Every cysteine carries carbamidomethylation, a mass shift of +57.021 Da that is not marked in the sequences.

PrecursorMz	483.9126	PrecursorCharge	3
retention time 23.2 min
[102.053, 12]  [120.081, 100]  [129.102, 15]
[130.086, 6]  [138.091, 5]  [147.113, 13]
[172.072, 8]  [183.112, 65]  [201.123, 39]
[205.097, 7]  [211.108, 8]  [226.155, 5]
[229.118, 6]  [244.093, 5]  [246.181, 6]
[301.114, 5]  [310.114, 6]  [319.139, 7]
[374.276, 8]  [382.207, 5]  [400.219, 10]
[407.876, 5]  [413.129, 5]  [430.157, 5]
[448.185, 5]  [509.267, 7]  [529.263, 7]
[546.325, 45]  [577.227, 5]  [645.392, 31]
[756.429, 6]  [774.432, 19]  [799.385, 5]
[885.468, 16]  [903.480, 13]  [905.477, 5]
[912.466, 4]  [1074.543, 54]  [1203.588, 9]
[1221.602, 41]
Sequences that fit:
* EVFGNEEVGDKVK (99%)
Modifications: none
Molecular formula: C63H100N16O23
Calculated monoisotopic mass: 1448.7147 Da
Mass error: +0.9 ppm
Intensity explained: 81%
Bond coverage: 10 of 12
Protein match: FAD/NAD(P)-binding domain-containing protein (SMACR_05687, A0A8S8ZW16)
Species: Sordaria macrospora
Annotation: imm. F = 120.08, y1-H2O = 129.10, y1-NH3 = 130.09, y1 = 147.11, GN internal = 172.07, a2 = 201.12, FG internal = 205.10, b2-H2O = 211.11, b2 = 229.12, NE internal = 244.09, y2 = 246.18, GNE internal = 301.11, FGN internal = 319.14, y3 = 374.28, VGDK internal = 400.22, y11+++ = 407.88, GNEE internal = 430.16, FGNE internal = 448.19, y9++ = 509.27, y10-NH3++ = 529.26, y5 = 546.33, y6 = 645.39, y7-H2O = 756.43, y7 = 774.43, y8-H2O = 885.47, y8 = 903.48, y10 = 1074.54, y11-H2O = 1203.59, y11 = 1221.60

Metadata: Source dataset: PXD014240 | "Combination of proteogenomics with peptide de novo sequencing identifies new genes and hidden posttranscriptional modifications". The sample under study is from Sordaria macrospora. Recorded for this sample: strain: R19027 (wild type); genotype: wild type; genome: PRJNA391581; material: mycelium; time: 7 days; medium: BMM liquid medium; method: trypsin digestion, pH 8. For digestion, trypsin was used.